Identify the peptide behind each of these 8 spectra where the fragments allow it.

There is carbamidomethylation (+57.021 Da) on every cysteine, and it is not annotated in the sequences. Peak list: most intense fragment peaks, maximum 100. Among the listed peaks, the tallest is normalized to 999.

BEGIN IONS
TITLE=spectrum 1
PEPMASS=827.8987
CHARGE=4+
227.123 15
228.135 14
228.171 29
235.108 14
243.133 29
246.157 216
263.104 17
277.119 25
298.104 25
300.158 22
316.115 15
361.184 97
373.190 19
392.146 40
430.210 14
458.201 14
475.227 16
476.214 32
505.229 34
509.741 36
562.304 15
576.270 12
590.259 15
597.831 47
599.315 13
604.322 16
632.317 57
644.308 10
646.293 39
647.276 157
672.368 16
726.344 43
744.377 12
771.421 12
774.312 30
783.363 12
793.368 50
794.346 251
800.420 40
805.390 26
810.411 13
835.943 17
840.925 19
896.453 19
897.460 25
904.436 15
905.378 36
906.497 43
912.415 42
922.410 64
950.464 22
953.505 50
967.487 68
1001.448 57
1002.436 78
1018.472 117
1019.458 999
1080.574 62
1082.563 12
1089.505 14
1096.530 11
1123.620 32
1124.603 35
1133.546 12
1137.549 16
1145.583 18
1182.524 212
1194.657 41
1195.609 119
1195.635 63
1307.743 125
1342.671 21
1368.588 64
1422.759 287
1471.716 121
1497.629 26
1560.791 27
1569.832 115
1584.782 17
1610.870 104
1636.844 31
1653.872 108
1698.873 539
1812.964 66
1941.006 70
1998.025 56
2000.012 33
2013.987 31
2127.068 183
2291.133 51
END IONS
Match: VKPIRDEDGLAIDFEIEGEYPQFGN[+0.9840]NDAR
Confidence in the match: moderate, 65%
Alternative assignments: VKPIRDEDGLAIDFEIEGEYPQFGNN[+0.9840]DAR (very low, 30%)
The doubt is over which residue is modified.
Observed mass: 3307.566 Da
What each peak is for the leading candidate: 246.157 y2 +AR; 361.184 y3 +D; 475.227 y4 +N; 590.259 y5 +N[+0.9840]; 647.276 y6 +G; 794.346 y7 +F; 922.410 y8 +Q; 1019.458 y9 +P; 1182.524 y10 +Y; 1368.588 y12 +GE; 1497.629 y13 +E; 228.171 b2 +VK; 953.505 b8; 1123.620 b10 +GL; 1194.657 b11 +A; 597.831 b11 2+; 1307.743 b12 +I; 1422.759 b13 +D; 1569.832 b14 +F; 1698.873 b15 +E; 1941.006 b17 +IE; 1998.025 b18 +G; 2127.068 b19 +E; 458.201 y4-NH3; 905.378 y8-NH3; 1001.448 y9-H2O; 1002.436 y9-NH3; 235.108 int(DF-CO); 243.133 int(EI); 263.104 int(DF); 277.119 int(FE); 298.104 int(EGE-H2O); 300.158 int(AID); 316.115 int(EGE); 373.190 int(PQF); 392.146 int(DFE); 430.210 int(PQFG); 505.229 int(IDFE); 726.344 int(PIRDED)

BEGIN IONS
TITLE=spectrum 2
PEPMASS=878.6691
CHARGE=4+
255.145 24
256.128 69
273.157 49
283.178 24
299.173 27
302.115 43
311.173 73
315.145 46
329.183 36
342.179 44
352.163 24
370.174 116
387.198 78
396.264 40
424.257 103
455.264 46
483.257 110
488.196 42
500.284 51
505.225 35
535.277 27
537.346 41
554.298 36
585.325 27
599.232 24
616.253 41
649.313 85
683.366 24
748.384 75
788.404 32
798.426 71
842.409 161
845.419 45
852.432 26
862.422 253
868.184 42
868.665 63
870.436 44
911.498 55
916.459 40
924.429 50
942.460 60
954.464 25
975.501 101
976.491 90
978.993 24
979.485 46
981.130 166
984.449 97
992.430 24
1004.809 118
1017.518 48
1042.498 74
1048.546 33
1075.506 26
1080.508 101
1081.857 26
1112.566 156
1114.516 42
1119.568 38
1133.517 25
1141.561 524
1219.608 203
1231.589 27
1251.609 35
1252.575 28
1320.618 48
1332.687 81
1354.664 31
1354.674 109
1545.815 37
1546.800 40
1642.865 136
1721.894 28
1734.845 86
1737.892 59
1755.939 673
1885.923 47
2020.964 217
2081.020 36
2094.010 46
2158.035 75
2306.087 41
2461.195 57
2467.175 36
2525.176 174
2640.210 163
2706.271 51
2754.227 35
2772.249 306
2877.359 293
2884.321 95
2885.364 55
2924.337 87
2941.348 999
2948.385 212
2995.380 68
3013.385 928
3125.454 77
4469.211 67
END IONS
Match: K[+43.0058]TNLAGLMDGYFHHEASIEGGQHLNVNVM[+15.9949]NR
Confidence in the match: moderate, 80%
Alternative assignments: [+43.0058]-KTNLAGLMDGYFHHEASIEGGQHLNVNVM[+15.9949]NR (very low, 5%)
The doubt is over which residue is modified.
Observed mass: 3510.647 Da
What each peak is for the leading candidate: 649.313 y5; 748.384 y6 +V; 862.422 y7 +N; 975.501 y8 +L; 1112.566 y9 +H; 842.409 y15 2+; 942.460 y17 2+ +EA; 2020.964 y18 +H; 2525.176 y22; 2640.210 y23 +D; 1320.618 y23 2+; 924.429 y24 3+ +M; 2884.321 y25 +L; 2941.348 y26 +G; 981.130 y26 3+; 1004.809 y27 3+ +A; 3125.454 y28 +L; 1042.498 y28 3+; 1080.508 y29 3+ +N; 273.157 b2 +K[+43.0058]T; 387.198 b3 +N; 500.284 b4 +L; 1354.664 b12; 2158.035 b19; 798.426 y7-CH4SO; 2461.195 y22-CH4SO; 2754.227 y24-NH3; 2877.359 y26-CH4SO; 2924.337 y26-NH3; 2948.385 y27-CH4SO; 2995.380 y27-NH3; 255.145 b2-H2O; 256.128 b2-NH3; 370.174 b3-NH3; 483.257 b4-NH3; 554.298 b5-NH3; 299.173 int(NLA); 311.173 int(TNL-H2O); 329.183 int(TNL)

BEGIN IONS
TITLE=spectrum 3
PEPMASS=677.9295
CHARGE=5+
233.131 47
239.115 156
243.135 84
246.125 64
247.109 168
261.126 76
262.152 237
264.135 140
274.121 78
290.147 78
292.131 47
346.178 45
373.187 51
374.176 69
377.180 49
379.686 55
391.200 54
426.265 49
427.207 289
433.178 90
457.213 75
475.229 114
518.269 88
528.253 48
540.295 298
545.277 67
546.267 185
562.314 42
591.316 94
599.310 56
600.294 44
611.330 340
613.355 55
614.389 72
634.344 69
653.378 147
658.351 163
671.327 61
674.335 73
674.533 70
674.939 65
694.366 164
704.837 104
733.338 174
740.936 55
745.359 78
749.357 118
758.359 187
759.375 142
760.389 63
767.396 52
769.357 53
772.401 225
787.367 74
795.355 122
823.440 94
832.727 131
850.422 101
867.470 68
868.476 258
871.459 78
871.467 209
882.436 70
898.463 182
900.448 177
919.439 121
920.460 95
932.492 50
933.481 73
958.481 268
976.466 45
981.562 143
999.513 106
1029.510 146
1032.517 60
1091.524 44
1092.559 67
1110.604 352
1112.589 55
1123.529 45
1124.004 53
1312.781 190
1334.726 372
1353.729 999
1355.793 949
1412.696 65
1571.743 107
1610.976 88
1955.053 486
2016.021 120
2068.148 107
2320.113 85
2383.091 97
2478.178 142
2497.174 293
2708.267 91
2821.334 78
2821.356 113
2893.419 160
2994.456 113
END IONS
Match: QYVTALNVIHYMHDKYSYEASLM[+15.9949]ALHDR as its M+1 isotope
Confidence in the match: very high, 99%
Alternative assignments: none
Explained intensity: 38%
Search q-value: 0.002
Observed mass: 3384.611 Da (M+1 peak)
What each peak is: 290.147 y2 +DR; 427.207 y3 +H; 540.295 y4 +L; 611.330 y5 +A; 758.359 y6 +M[+15.9949]; 379.686 y6 2+; 871.459 y7 +L; 958.481 y8 +S; 1029.510 y9 +A; 704.837 y12 2+ +SYE; 1571.743 y13 +Y; 850.422 y14 2+ +K; 976.466 y16 2+ +HD; 1123.529 y18 2+ +YM; 749.357 y18 3+; 2383.091 y19 +H; 832.727 y20 3+ +I; 2893.419 y24; 2994.456 y25 +T; 292.131 b2 +QY; 391.200 b3 +V; 1032.517 b17 2+; 694.366 y6-CH4SO; 2478.178 y20-H2O; 274.121 b2-H2O; 373.187 b3-H2O; 374.176 b3-NH3; 475.229 b4-NH3; 545.277 b5-H2O; 546.267 b5-NH3; 658.351 b6-H2O; 772.401 b7-H2O; 871.467 b8-H2O; 898.463 b15-H2O 2+; 2497.174 b21-NH3; 264.135 a2; 674.335 p-NH3 5+; 674.533 p-NH3 5+ 13C

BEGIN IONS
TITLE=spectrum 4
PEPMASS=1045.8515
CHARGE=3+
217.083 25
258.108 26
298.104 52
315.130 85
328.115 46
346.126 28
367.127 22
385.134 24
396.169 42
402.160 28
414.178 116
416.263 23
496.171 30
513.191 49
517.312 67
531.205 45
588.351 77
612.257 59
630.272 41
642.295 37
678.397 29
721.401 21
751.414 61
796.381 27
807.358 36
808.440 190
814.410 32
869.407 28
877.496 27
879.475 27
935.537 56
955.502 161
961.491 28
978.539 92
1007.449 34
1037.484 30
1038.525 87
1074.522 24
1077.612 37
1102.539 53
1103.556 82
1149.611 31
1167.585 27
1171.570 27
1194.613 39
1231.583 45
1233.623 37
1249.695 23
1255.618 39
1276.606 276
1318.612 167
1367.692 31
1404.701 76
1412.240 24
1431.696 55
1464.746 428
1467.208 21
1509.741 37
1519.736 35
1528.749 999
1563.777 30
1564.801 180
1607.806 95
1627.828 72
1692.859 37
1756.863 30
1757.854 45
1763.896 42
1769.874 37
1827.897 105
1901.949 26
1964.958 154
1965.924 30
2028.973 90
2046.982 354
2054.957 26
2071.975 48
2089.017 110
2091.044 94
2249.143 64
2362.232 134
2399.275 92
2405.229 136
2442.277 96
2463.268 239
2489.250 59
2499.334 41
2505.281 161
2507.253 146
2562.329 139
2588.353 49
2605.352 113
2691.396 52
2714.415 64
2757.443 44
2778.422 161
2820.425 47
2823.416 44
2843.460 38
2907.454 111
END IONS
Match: GQESEVTGVK[+43.0058]IHAEVPLSEM[+15.9949]FGYATQLR
Confidence in the match: high, 90%
Alternative assignments: none
Error: -0.5 ppm
Explained intensity: 50%
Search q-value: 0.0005
Observed mass: 3134.533 Da
What each peak is: 416.263 y3 +QLR; 517.312 y4 +T; 588.351 y5 +A; 751.414 y6 +Y; 808.440 y7 +G; 955.502 y8 +F; 1102.539 y9 +M[+15.9949]; 1231.583 y10 +E; 1318.612 y11 +S; 1431.696 y12 +L; 1528.749 y13 +P; 1627.828 y14 +V; 814.410 y14 2+; 1756.863 y15 +E; 1827.897 y16 +A; 1964.958 y17 +H; 2249.143 y19 +K[+43.0058]I; 2405.229 y21 +GV; 2605.352 y23 +VT; 1367.692 y24 2+ +E; 315.130 b3 +GQE; 402.160 b4 +S; 531.205 b5 +E; 630.272 b6 +V; 1607.806 b15; 1167.585 y10-CH4SO; 1464.746 y13-CH4SO; 1692.859 y15-CH4SO; 1763.896 y16-CH4SO; 1194.613 y21-NH3 2+; 2442.277 y22-CH4SO; 2489.250 y22-NH3; 2757.443 y25-CH4SO; 298.104 b3-NH3; 385.134 b4-NH3; 513.191 b5-H2O; 612.257 b6-H2O; 869.407 b9-H2O; 217.083 int(ES); 258.108 int(QE); 328.115 int(ESE-H2O); 346.126 int(ESE); 1757.854 y15 13C

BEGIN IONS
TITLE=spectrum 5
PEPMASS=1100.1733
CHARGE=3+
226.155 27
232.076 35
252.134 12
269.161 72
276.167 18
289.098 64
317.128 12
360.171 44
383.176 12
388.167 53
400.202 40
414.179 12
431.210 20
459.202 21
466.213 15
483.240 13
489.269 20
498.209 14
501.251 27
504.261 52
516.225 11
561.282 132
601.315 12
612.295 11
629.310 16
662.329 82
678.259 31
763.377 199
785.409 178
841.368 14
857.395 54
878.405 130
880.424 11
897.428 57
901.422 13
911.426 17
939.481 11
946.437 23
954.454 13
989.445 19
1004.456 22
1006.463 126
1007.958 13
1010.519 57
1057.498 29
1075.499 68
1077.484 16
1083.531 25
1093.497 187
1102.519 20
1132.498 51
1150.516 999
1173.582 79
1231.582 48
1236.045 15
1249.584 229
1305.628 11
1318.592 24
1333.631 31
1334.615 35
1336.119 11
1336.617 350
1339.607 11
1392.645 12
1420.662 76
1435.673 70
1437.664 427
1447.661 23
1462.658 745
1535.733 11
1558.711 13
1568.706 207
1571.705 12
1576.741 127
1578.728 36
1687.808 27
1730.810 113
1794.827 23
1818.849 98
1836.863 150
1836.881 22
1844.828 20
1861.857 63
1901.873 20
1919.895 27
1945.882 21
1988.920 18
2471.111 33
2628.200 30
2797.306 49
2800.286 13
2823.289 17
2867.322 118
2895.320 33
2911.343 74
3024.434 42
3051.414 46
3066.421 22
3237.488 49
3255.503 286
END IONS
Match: ACGVAGIRPGAYCEPK[+43.0058]MTSVGSQDTTGPMTR
Confidence in the match: high, 90%
Alternative assignments: none
Error: -0.6 ppm
Explained intensity: 76%
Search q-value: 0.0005
Observed mass: 3297.498 Da
What each peak is: 276.167 y2 +TR; 504.261 y4 +PM; 561.282 y5 +G; 662.329 y6 +T; 763.377 y7 +T; 878.405 y8 +D; 1006.463 y9 +Q; 1093.497 y10 +S; 1150.516 y11 +G; 1249.584 y12 +V; 1336.617 y13 +S; 1437.664 y14 +T; 1568.706 y15 +M; 1836.863 y17 +PK[+43.0058]; 1420.662 y26 2+; 2911.343 y27 +A; 232.076 b2 +AC; 289.098 b3 +G; 388.167 b4 +V; 459.202 b5 +A; 516.225 b6 +G; 629.310 b7 +I; 785.409 b8 +R; 939.481 b10 +PG; 1010.519 b11 +A; 1173.582 b12 +Y; 1462.658 b14 +CE; 1730.810 b16 +PK[+43.0058]; 1861.857 b17 +M; 989.445 y9-NH3; 1132.498 y11-H2O; 1231.582 y12-H2O; 1818.849 y17-H2O; 2823.289 y26-NH3; 1447.661 y27-NH3 2+; 498.209 b6-H2O; 857.395 b16-NH3 2+; 1844.828 b17-NH3; 1945.882 b18-NH3; 360.171 a4; 431.210 a5; 601.315 a7; 269.161 int(PK[+43.0058]); 317.128 int(CGV); 400.202 int(PK[+43.0058]M); 501.251 int(PK[+43.0058]MT); 678.259 int(PGAYCE)

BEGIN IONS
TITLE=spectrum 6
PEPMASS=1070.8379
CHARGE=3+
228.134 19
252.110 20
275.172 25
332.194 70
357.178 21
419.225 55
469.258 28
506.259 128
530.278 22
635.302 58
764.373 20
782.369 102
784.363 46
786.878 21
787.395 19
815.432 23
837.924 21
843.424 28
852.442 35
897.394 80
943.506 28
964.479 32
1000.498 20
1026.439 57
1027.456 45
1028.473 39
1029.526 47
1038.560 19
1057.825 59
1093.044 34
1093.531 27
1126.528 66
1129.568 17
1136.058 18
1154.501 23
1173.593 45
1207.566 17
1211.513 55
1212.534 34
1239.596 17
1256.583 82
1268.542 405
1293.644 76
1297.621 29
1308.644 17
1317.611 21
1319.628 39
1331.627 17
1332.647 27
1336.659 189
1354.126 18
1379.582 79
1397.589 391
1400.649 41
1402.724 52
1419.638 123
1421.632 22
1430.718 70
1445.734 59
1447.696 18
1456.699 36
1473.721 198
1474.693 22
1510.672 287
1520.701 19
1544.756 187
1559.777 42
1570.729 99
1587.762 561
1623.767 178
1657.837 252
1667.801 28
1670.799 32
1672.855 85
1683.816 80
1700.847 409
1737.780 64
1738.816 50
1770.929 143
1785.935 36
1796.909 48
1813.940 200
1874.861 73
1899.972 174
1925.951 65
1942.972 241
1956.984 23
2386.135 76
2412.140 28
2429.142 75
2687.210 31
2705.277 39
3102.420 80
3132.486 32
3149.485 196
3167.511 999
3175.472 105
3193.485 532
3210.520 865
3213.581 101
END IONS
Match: MRLEK[+43.0058]EIETYHNLLEGGQEDFESSGAGK
Confidence in the match: high, 90%
Alternative assignments: none
Error: -0.5 ppm
Explained intensity: 57%
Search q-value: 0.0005
Observed mass: 3209.492 Da
What each peak is: 275.172 y3 +AGK; 332.194 y4 +G; 419.225 y5 +S; 506.259 y6 +S; 635.302 y7 +E; 782.369 y8 +F; 897.394 y9 +D; 1026.439 y10 +E; 1154.501 y11 +Q; 1211.513 y12 +G; 1268.542 y13 +G; 1397.589 y14 +E; 1510.672 y15 +L; 1623.767 y16 +L; 1737.780 y17 +N; 1874.861 y18 +H; 530.278 b4; 943.506 b7 +K[+43.0058]EI; 1173.593 b9 +ET; 1336.659 b10 +Y; 1473.721 b11 +H; 1587.762 b12 +N; 1700.847 b13 +L; 1813.940 b14 +L; 1942.972 b15 +E; 1000.498 b16 2+ +G; 1093.044 b18 2+ +GQ; 2429.142 b20 +ED; 2705.277 b22 +FE; 1379.582 y14-H2O; 1319.628 b10-NH3; 1456.699 b11-NH3; 1570.729 b12-NH3; 1683.816 b13-NH3; 1796.909 b14-NH3; 1925.951 b15-NH3; 2412.140 b20-NH3; 1445.734 a11; 1559.777 a12; 1672.855 a13; 1785.935 a14; 3210.520 p; 228.134 int(NL); 252.110 int(HN); 357.178 int(LEGG)

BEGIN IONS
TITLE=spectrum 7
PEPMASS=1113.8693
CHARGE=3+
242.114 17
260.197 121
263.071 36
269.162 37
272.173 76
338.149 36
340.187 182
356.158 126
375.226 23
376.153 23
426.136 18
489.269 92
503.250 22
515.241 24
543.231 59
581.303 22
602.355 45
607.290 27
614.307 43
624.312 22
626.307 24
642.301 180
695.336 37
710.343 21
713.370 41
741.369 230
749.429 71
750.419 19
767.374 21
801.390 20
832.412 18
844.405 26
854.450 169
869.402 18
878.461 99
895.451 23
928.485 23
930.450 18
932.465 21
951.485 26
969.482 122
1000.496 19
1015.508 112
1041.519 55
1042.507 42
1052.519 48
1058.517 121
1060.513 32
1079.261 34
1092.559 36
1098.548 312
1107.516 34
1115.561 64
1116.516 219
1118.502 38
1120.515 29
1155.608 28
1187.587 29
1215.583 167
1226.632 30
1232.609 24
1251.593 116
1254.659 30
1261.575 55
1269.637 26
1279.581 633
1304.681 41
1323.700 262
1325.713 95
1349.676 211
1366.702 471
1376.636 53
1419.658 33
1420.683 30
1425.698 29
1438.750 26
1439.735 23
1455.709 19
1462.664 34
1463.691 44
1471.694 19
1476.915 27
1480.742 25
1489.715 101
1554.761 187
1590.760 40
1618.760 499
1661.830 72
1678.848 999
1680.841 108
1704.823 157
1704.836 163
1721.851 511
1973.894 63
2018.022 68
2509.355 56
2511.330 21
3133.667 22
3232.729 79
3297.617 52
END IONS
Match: GQYGHVVIDM[+15.9949]YPLEPGSNPK[+43.0058]GYEFINDIK
Confidence in the match: high, 90%
Alternative assignments: none
Error: -1.7 ppm
Explained intensity: 63%
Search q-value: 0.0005
Observed mass: 3338.586 Da
What each peak is: 260.197 y2 +IK; 375.226 y3 +D; 489.269 y4 +N; 602.355 y5 +I; 749.429 y6 +F; 878.461 y7 +E; 1041.519 y8 +Y; 1098.548 y9 +G; 1269.637 y10 +K[+43.0058]; 1366.702 y11 +P; 1480.742 y12 +N; 1721.851 y15 +PGS; 1349.676 y23 2+; 543.231 b5; 642.301 b6 +V; 741.369 b7 +V; 854.450 b8 +I; 969.482 b9 +D; 1116.516 b10 +M[+15.9949]; 1279.581 b11 +Y; 1376.636 b12 +P; 1489.715 b13 +L; 1618.760 b14 +E; 930.450 b17 2+ +PGS; 1973.894 b18 +N; 1704.823 y15-NH3; 1052.519 b10-CH4SO; 1215.583 b11-CH4SO; 1261.575 b11-H2O; 1471.694 b13-H2O; 1554.761 b14-CH4SO; 515.241 a5; 614.307 a6; 713.370 a7; 1251.593 a11; 1590.760 a14; 242.114 int(PGS); 263.071 int(DM[+15.9949]); 269.162 int(PK[+43.0058]); 340.187 int(PLE); 356.158 int(PGSN); 376.153 int(IDM[+15.9949]); 426.136 int(DM[+15.9949]Y); 503.250 int(YPLE); 624.312 int(PGSNPK[+43.0058])

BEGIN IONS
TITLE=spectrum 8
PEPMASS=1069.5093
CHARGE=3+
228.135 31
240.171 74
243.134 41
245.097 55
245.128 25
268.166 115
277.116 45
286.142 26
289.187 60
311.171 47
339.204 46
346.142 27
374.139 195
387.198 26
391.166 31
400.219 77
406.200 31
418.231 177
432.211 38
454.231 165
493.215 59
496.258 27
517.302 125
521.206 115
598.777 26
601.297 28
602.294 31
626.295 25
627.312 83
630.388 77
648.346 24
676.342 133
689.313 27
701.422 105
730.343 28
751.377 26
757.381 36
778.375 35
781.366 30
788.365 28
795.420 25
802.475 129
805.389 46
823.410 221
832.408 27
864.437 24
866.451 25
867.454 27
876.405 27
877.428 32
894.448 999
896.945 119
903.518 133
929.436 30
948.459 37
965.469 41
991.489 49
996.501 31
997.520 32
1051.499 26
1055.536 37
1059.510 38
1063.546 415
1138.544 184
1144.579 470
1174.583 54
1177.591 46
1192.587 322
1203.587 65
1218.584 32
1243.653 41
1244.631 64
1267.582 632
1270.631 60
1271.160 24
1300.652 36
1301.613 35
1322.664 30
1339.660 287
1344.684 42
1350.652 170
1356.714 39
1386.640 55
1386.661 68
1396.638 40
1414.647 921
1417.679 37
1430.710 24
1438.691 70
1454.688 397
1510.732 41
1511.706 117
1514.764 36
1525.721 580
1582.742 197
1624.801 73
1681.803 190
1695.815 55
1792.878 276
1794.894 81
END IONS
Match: LDGAS[-18.0106]LHFAPM[+15.9949]EFPAVADFECTTALVEAAK
Confidence in the match: high, 85%
Alternative assignments: none
Error: -1.2 ppm
Explained intensity: 78%
Observed mass: 3205.506 Da
What each peak is: 289.187 y3 +AAK; 418.231 y4 +E; 517.302 y5 +V; 630.388 y6 +L; 701.422 y7 +A; 802.475 y8 +T; 903.518 y9 +T; 1063.546 y10 +C; 1192.587 y11 +E; 1339.660 y12 +F; 1454.688 y13 +D; 1525.721 y14 +A; 1624.801 y15 +V; 1695.815 y16 +A; 1792.878 y17 +P; 896.945 y17 2+; 286.142 b3 +LDG; 676.342 b7; 823.410 b8 +F; 894.448 b9 +A; 991.489 b10 +P; 496.258 b10 2+; 1138.544 b11 +M[+15.9949]; 1267.582 b12 +E; 1414.647 b13 +F; 1511.706 b14 +P; 1582.742 b15 +A; 1681.803 b16 +V; 400.219 y4-H2O; 1174.583 y11-H2O; 805.389 b8-H2O; 1203.587 b12-CH4SO; 1350.652 b13-CH4SO; 1396.638 b13-H2O; 832.408 b16-H2O 2+; 648.346 a7; 795.420 a8; 866.451 a9; 1386.661 a13; 245.097 int(PM[+15.9949]); 245.128 int(FP); 268.166 int(PAV); 311.171 int(GAS[-18.0106]L); 339.204 int(PAVA); 374.139 int(PM[+15.9949]E); 454.231 int(PAVAD); 521.206 int(PM[+15.9949]EF); 601.297 int(PAVADF); 867.454 a9 13C

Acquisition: Biological source: Enterobacter cloacae. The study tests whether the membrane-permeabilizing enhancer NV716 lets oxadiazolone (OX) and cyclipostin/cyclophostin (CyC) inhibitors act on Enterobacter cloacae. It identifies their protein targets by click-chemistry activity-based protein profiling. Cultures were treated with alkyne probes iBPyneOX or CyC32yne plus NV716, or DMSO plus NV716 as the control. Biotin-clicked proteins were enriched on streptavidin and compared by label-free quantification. Protein digestion was performed with trypsin. What were the spectra measured on? Q Exactive Plus. Charge deconvolution was applied to those fragments whose charge was readable.